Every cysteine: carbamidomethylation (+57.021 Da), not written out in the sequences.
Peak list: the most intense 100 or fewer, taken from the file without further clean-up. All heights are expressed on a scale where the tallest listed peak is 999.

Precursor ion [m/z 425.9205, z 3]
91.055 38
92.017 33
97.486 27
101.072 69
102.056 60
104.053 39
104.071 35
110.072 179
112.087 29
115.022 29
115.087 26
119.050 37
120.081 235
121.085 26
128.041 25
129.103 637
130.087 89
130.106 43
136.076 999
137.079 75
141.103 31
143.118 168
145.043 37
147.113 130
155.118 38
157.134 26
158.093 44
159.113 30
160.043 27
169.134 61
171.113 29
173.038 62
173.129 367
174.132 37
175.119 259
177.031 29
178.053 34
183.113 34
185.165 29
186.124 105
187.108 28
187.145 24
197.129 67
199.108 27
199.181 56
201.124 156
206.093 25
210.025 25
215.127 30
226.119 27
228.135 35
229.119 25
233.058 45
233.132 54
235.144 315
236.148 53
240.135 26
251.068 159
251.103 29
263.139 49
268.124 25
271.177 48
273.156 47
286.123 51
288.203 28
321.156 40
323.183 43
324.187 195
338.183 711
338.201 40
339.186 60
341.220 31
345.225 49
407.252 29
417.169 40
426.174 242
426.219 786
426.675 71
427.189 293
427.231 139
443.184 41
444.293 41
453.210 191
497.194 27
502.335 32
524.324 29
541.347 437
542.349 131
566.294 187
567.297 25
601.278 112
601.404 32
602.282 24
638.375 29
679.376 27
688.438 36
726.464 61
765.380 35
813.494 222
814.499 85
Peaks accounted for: 136.08 is immonium Y; 541.35 is y5; 235.14 is a2; 175.12 is y1; 813.49 is y8; 542.35 is y5+i; 814.50 is y8+i; 137.08 is immonium Y+i; 726.46 is y7; 236.15 is a2+i; 263.14 is b2; 345.23 is y3; 271.18 is y5²⁺; 273.16 is internal SGK; 158.09 is y1-NH3; 444.29 is y4; 407.25 is y8²⁺; 524.32 is y5-NH3; 638.38 is parent²⁺; 112.09 is immonium R-NH3
Suggested sequence: YVTVSGKPVLGR
Confidence in the match: 0.98
Elemental formula: C58H98N16O16 | Monoisotopic mass: 1274.7347 Da | Mass error: +3.9 ppm | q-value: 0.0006 | Order taken from the database: Y1-V2, T3-V4, G6-K7, L10-G11

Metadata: The protease here was trypsin. Acquisition: HCD on Q Exactive.